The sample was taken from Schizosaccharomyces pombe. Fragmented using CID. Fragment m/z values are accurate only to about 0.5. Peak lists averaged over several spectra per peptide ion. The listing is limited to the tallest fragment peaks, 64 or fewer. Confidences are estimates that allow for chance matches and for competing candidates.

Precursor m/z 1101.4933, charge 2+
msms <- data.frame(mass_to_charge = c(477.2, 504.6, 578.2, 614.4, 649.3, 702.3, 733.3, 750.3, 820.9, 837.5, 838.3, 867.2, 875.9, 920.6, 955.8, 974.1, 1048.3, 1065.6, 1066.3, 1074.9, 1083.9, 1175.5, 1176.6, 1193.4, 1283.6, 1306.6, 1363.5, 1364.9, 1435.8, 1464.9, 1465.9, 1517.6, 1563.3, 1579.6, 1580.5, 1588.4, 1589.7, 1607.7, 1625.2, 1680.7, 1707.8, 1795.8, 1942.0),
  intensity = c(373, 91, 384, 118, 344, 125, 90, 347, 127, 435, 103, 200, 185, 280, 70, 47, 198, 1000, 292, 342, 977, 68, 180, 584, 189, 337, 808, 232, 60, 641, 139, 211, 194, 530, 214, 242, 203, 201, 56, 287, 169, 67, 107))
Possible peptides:
#1 ESFASTDTGLQNNSTATSENK, probability 0.99
Chemical formula: C88H140N26O40; Monoisotopic mass: 2200.9720 Da; Explained intensity: 64%; Bonds covered: 13 of 20; Source protein: Pre-rRNA-processing protein rix1 (rix1, P87243); Taxon: Schizosaccharomyces pombe; Residues whose order the peaks leave open: E1-S5, S18-E19, N20-K21
Peaks accounted for:
1065.6  y10
1363.5  y13
1464.9  y14
1193.4  y11
1579.6  y15
837.5  y8
578.2  y5
477.2  y4
750.3  y7
649.3  y6
1306.6  y12
1680.7  y16
1580.5  y15 13C
1607.7  b16-NH3
1048.3  y10-NH3
1176.6  y11-NH3
1707.8  b17-H2O
1465.9  y14 13C
1942.0  b19
733.3  y7-NH3 or y14(2+)
1175.5  y11-H2O
1795.8  b18-NH3
1435.8  b14-NH3